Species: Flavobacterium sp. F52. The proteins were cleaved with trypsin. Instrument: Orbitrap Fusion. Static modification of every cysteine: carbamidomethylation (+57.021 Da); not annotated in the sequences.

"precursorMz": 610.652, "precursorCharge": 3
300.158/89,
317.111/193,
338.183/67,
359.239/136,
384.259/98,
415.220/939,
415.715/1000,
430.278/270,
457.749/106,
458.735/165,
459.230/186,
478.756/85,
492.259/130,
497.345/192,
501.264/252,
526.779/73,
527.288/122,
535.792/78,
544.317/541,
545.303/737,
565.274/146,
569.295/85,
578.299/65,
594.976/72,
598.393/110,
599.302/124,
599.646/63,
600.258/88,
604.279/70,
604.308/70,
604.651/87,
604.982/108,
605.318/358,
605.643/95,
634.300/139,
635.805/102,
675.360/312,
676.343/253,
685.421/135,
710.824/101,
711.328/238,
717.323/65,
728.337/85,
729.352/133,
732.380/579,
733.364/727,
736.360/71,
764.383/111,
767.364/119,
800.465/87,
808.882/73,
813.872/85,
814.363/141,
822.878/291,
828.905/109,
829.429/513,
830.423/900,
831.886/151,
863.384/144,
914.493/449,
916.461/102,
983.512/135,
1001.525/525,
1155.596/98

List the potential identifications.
{"KVGVLTSGGDSPGMNAAIR": "secure"}

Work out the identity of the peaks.
338.183 = y6^2, 359.239 = y3, 384.259 = b4, 415.220 = y8^2, 430.278 = y4, 457.749 = b10^2, 458.735 = y9^2, 492.259 = b11-18^2, 497.345 = b5, 501.264 = b11^2, 527.288 = y5-17, 544.317 = y5, 569.295 = b13-18^2, 578.299 = b13^2, 598.393 = b6, 604.651 = p-18^3, 604.982 = p-17^3, 675.360 = y6, 685.421 = b7, 732.380 = y7, 736.360 = b16^2, 764.383 = y16-18^2, 829.429 = y8, 914.493 = b10, 916.461 = y9, 983.512 = b11-18, 1001.525 = b11, 1155.596 = b13

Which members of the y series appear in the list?
y3, y4, y5, y6, y7, y8 and y9.

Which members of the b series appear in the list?
b4, b5, b6, b7, b10, b11, b13 and b16.

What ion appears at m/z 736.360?
Peak m/z 736.360 -> b16^2: the first 16 residues (KVGVLTSGGDSPGMNA), charge 2+.

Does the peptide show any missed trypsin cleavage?
It contains 1, located after K1.